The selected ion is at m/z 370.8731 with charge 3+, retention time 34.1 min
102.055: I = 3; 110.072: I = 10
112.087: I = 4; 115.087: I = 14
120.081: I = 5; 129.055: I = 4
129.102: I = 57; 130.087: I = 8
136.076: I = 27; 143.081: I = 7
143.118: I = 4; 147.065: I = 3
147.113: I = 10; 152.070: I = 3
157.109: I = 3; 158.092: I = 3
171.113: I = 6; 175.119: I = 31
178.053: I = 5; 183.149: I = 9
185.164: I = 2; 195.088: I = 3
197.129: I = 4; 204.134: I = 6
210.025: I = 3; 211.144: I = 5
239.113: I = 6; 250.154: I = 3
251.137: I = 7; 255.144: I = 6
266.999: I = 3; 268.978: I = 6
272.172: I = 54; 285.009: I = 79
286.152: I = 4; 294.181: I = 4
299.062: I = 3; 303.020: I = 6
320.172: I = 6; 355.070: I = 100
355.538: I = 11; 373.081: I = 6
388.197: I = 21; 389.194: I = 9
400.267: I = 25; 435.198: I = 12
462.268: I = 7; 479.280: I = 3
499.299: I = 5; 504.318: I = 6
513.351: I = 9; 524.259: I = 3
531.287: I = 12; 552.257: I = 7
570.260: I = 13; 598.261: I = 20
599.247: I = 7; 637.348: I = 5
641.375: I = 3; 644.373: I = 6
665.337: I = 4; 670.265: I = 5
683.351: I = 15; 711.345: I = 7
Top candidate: RYS(+27.99)YLKPR (0.85)
Modified residues: formylation on S3; Calculated monoisotopic mass: 1109.5982 Da; Mass error: -0.6 ppm; Share of listed intensity explained: 30%; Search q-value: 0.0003; Organism: Mus musculus; Order not shown by the fragments: R1-Y2
Peak assignments: 112.087 -> imm R-NH3, 136.076 -> imm Y, 157.109 -> y1-H2O, 158.092 -> y1-NH3, 175.119 -> y1, 255.144 -> y2-NH3, 272.172 -> y2, 320.172 -> b2, 400.267 -> y3, 435.198 -> b3, 513.351 -> y4, 598.261 -> b4, 683.351 -> a5, 711.345 -> b5

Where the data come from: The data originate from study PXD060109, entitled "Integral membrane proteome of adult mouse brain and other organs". The origin of the sample is Mus musculus. Experimental condition: genotype: wild type; material: heart; extract: integral membrane fraction (carbonate-extracted); time: adult. The digest was prepared with trypsin.